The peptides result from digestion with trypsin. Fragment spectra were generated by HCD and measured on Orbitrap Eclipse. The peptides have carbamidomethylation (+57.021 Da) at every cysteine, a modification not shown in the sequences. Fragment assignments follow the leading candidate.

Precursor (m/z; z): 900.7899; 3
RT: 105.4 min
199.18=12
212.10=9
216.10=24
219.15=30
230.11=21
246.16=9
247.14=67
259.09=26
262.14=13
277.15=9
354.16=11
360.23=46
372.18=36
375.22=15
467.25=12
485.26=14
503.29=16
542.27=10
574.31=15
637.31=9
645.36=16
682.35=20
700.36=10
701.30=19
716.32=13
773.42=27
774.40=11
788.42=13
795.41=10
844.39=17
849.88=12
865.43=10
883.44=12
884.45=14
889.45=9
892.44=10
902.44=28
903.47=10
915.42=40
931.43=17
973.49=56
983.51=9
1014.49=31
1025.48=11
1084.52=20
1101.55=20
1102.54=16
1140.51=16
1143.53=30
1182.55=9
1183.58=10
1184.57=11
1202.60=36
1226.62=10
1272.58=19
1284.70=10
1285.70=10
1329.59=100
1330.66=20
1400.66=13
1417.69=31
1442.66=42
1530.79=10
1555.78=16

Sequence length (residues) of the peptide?
24 residues in total.

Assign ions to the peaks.
y2 (262.14), y3 (375.22), y4 (503.29), y6 (645.36), y7 (773.42), y9 (973.49), y10 (1101.55), y11 (1202.60), y12 (1330.66), y13 (1417.69), y14 (1530.79), b2 (259.09), b3 (372.18), b4 (485.26), y8-18 (884.45), y10-17 (1084.52), y13-17 (1400.66), b3-18 (354.16), b4-18 (467.25), b6-18 (682.35), int. QT-18 (212.10), int. NT (216.10), int. QT (230.11)

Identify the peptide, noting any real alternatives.
EELINTLQTQLSQTQAEQAAQLDK
How sure: 99%

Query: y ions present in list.
y2, y3, y4, y6, y7, y9, y10, y11, y12, y13 and y14.

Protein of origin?
Golgin subfamily B member 1 isoform X11 (Golgb1, A0A9J7JGC2), residues 151 to 174 (other genes whose proteins hold it: 2).

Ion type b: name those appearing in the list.
b2, b3 and b4.

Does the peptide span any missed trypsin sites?
Missed sites: 0.